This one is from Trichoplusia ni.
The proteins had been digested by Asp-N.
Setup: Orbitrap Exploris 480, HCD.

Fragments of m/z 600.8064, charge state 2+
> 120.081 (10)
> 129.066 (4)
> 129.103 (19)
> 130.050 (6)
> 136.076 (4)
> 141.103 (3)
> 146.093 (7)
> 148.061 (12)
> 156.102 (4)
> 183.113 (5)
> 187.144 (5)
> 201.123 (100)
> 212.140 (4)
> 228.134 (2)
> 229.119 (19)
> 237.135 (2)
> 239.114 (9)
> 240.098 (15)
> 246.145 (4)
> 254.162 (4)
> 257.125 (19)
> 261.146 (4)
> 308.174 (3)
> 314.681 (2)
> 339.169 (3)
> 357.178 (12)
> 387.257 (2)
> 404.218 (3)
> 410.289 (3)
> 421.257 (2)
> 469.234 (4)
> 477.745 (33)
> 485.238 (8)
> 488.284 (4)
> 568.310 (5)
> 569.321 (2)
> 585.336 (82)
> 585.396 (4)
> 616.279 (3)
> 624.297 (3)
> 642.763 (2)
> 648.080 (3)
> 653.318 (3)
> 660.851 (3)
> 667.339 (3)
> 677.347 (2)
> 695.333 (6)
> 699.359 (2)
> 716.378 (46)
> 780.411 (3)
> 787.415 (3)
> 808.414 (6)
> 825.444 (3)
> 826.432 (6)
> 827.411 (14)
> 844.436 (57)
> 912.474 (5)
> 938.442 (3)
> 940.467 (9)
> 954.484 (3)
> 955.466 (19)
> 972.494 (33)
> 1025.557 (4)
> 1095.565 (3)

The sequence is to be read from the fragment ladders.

The neutral mass is 1199.598 Da for the 2+ precursor at m/z 600.8064.

Here is the y series, read from the C-terminus and starting from water plus a proton (19.018):
y1 148.061: +129.043 = E
y2 261.146: +113.085 = L/I
y4 488.284: +227.138 = maybe A + R, or L/I + N, or Q + V; order not shown
y5 585.336: +97.052 = P
y6 716.378: +131.042 = M
y7 844.436: +128.058 = Q
y8 972.494: +128.058 = Q
Between the last y ion and the whole peptide (MH+): 228.11 = maybe D + L/I, or E + V, or M + P; order not shown

The b series is read from the N-terminus and starts from a proton (1.007):
b2 229.119: +228.112 = maybe D + L/I, or E + V, or M + P; order not shown
b3 357.178: +128.059 = Q
b4 485.238: +128.060 = Q
b5 616.279: +131.041 = M
b ion 940.467: +324.188 = a gap, left open
End of the b ladder to MH+ - H2O: 242.13 = maybe E + L/I, or K + N; order not shown

Result: (228.112 Da)QQMP(227.138 Da)LE, incomplete where a mass is shown. L is written for L/I.

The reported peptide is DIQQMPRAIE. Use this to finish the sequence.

228.112 = DI (calculated 228.111)
227.138 = RA (calculated 227.138)
The whole peptide comes to 1199.597 Da, against 1199.598 measured.

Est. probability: 99%
Ions assigned: y1-H2O at 130.050 | y1 at 148.061 | a2 at 201.123 | b2 at 229.119 | int(PR) at 254.162 | int(QQ) at 257.125 | y2 at 261.146 | b3-H2O at 339.169 | b3 at 357.178 | y8-H2O++ at 477.745 | b4 at 485.238 | y4 at 488.284 | y5-NH3 at 568.310 | y5 at 585.336 | b5 at 616.279 | y6 at 716.378 | y7-H2O at 826.432 | y7-NH3 at 827.411 | y7 at 844.436 | a8 at 912.474 | b8 at 940.467 | y8-H2O at 954.484 | y8-NH3 at 955.466 | y8 at 972.494